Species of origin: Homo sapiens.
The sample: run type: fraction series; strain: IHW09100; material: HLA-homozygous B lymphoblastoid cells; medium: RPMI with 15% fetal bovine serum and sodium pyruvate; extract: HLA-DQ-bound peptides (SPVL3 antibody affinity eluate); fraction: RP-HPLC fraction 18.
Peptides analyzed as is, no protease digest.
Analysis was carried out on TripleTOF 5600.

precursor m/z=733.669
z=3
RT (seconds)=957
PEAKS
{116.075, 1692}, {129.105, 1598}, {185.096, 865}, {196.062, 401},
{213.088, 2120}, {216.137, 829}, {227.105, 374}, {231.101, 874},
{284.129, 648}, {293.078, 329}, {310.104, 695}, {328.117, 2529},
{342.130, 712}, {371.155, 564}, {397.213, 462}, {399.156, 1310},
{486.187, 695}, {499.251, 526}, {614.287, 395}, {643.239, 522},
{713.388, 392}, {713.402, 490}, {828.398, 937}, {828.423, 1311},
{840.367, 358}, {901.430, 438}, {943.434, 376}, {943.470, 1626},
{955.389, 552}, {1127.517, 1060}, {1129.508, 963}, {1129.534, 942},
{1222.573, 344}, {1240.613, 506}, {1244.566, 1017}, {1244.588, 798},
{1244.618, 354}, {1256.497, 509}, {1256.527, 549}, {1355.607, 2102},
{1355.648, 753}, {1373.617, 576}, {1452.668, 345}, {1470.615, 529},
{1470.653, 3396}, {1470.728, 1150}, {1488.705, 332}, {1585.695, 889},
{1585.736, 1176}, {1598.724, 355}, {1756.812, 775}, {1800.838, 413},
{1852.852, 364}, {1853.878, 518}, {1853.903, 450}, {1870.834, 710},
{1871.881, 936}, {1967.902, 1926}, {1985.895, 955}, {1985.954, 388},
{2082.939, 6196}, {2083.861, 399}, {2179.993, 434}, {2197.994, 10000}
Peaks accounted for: 231.101 y2 +DP; 943.470 y8; 1244.588 y10 +WD; 1585.695 y13 +PED; 1800.838 y15 +SK; 1871.881 y16 +A; 213.088 b2 +DP; 328.117 b3 +D; 399.156 b4 +A; 486.187 b5 +S; 614.287 b6 +K; 840.367 b8 +PE; 955.389 b9 +D; 1256.497 b11 +WD; 1853.878 b16; 1470.653 y12-H2O; 310.104 b3-H2O; 371.155 a4; 342.130 int. PED; 499.251 int. PDASK; 643.239 int. PEDWD
Suggested sequence: DPDASKPEDWDERAKIDDP
Certainty: firm, 99%
Chemical formula: C93H139N25O37
Calculated mass: 2197.9764 Da
Protein: Calreticulin (CALR, P27797)
Taxon: Homo sapiens
Order not shown by the fragments: D1-P2, P7-E8, W10-D11, E12-I16, D18-P19